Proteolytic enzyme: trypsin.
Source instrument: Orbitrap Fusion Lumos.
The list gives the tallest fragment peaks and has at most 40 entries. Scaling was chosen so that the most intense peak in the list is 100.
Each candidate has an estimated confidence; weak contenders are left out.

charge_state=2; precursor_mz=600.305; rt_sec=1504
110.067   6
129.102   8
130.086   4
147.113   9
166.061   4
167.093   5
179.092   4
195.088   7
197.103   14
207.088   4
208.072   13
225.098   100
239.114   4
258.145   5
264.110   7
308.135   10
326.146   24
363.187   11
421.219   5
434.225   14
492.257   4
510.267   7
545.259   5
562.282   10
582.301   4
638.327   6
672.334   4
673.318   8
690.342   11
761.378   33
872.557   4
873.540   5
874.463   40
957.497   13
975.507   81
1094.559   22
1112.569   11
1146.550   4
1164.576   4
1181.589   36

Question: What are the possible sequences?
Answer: SHTLAQQASEK
Certainty: 0.99

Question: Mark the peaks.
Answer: 147.113 -> y1 | 363.187 -> y3 | 434.225 -> y4 | 562.282 -> y5 | 690.342 -> y6 | 761.378 -> y7 | 874.463 -> y8 | 975.507 -> y9 | 1112.569 -> y10 | 225.098 -> b2 | 326.146 -> b3 | 510.267 -> b5 | 638.327 -> b6 | 129.102 -> y1-H2O | 130.086 -> y1-NH3 | 258.145 -> y2-H2O | 545.259 -> y5-NH3 | 672.334 -> y6-H2O | 673.318 -> y6-NH3 | 957.497 -> y9-H2O | 1094.559 -> y10-H2O | 207.088 -> b2-H2O | 308.135 -> b3-H2O | 421.219 -> b4-H2O | 492.257 -> b5-H2O | 197.103 -> a2 | 239.114 -> int(HT)

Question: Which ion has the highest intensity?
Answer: m/z 225.098 represents b2, namely the first 2 residues (SH), charge 1+.